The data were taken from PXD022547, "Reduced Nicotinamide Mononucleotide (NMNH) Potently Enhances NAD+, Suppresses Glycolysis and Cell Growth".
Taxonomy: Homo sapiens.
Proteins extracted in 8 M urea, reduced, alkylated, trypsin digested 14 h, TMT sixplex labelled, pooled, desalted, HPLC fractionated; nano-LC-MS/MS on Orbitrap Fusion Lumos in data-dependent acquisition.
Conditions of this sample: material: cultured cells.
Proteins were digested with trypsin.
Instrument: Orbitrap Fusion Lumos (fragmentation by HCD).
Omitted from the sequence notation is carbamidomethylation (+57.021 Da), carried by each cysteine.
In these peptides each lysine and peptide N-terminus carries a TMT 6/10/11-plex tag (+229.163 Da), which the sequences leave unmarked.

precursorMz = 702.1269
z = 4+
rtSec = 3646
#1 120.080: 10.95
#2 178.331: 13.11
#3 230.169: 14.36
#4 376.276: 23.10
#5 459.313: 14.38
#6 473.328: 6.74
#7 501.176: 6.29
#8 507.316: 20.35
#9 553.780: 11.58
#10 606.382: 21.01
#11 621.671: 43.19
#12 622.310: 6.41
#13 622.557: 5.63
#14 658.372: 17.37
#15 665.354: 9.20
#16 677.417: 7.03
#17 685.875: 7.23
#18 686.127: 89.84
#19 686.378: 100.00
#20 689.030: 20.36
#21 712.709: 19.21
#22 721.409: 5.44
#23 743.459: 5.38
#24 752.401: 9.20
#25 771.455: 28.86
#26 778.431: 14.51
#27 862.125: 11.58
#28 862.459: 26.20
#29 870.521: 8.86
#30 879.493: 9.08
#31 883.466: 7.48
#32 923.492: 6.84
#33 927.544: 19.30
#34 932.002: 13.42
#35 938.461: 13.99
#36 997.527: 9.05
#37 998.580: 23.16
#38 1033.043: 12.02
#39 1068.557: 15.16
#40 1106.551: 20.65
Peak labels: 120.080 (immonium F), 230.169 (whole tag), 376.276 (y1), 459.313 (y2-CH4SO), 606.382 (y3-CH4SO), 621.671 (b12+++), 665.354 (b13+++), 677.417 (y4-CH4SO), 686.127 (prec-CH4SO++++), 686.378 (prec-CH4SO++++ iso1), 689.030 (b14+++), 712.709 (b15+++), 879.493 (y6-CH4SO), 923.492 (b12-NH3++), 932.002 (b12++), 997.527 (b13++), 1033.043 (b14++), 1068.557 (b15++)
Plausible peptides:
1) AKLAEQAERYEDMAAFM(ox)K	leaning
2) AKLAEQAERYEDM(ox)AAFMK	doubtful
The site of the modification is ambiguous.
Source protein: 14-3-3 protein sigma (SFN, P31947) | Location: 10-27